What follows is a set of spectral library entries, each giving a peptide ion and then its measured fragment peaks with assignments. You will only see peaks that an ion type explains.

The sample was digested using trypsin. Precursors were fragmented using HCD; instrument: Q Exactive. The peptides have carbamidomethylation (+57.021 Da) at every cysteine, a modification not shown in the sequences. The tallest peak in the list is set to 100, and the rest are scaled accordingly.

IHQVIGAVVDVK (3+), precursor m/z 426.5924
```
379.209/100 <b3>
687.405/79 <y7>
478.276/69 <b4>
460.277/48 <y4>
361.208/29 <y3>
559.347/26 <y5>
314.172/24 <VVD internal>
648.379/19 <b6>
365.194/11 <HQV internal>
719.425/10 <b7>
```
Chance of being right: 0.99